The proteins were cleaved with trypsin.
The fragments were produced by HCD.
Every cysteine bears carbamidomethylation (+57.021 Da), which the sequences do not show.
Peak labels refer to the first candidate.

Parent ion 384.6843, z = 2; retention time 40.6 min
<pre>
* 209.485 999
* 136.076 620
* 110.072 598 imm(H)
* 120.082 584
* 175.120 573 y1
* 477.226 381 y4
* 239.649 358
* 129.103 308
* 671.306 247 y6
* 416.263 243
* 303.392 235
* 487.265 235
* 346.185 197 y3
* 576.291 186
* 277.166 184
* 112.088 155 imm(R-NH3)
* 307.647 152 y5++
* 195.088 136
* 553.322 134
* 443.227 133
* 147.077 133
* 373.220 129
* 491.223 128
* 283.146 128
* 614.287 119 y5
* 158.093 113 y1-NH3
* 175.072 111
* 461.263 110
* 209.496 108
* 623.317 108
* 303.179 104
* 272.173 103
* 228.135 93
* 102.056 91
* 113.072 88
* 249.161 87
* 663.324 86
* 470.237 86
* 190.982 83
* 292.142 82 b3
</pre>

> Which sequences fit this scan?
PGHMGNR
Assignment confidence: confident

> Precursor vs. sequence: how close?
Theoretical m/z 384.6821; mass error +5.7 ppm.

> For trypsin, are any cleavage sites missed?
Missed sites: 0.

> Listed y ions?
y1, y3, y4, y5 and y6.

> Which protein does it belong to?
Large ribosomal subunit protein uL3m (mRpL3, Q9VXQ0), residues 272 to 278.